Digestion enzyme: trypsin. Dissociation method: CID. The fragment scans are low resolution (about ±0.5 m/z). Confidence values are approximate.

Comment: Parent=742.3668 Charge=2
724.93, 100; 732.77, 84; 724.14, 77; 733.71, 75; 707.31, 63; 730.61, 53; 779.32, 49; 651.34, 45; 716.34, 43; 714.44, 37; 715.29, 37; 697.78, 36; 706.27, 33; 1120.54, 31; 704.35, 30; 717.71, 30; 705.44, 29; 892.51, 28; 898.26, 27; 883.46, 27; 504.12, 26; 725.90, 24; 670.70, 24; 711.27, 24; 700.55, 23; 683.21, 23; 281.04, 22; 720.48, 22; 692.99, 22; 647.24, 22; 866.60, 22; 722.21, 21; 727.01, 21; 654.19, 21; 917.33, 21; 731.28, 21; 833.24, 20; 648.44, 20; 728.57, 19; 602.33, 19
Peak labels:
651.34	y5
779.32	y6
892.51	y7
1120.54	y9
705.44	b6
Leading candidate: TYVDLLQDLM[+15.9949]EK (90%)
PTMs: oxidation on M10 | Explained intensity: 13% | Bonds covered: 4 of 11 | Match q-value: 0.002 | Measured neutral mass: 1482.719 Da | Residues whose order the peaks leave open: T1-V3, D4-L5, D8-K12